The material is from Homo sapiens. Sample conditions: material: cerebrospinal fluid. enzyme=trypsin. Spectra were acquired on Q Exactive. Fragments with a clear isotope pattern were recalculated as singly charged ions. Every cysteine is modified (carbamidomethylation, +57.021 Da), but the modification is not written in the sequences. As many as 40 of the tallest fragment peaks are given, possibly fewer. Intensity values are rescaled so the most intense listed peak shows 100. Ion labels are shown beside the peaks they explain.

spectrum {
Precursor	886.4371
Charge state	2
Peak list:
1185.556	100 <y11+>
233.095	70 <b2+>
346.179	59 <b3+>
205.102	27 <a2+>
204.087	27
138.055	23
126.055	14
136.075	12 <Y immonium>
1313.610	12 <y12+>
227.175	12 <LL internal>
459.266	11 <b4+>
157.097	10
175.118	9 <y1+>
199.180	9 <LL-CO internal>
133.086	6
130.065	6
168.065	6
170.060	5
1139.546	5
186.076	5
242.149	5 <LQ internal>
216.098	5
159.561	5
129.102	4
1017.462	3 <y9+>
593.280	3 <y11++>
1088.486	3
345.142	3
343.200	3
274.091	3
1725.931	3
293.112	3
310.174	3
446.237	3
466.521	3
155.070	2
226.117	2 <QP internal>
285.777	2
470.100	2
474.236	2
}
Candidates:
1. TMLLQPAGS[Formyl]LGSYSYR [long shot, 15%]
2. TMLLQPAGSLGS[Formyl]YSYR [long shot, 10%]
3. TMLLQPAGSLGSYS[Formyl]YR [long shot, 10%]
The fragments leave the site open.
Neutral mass: 1770.860 Da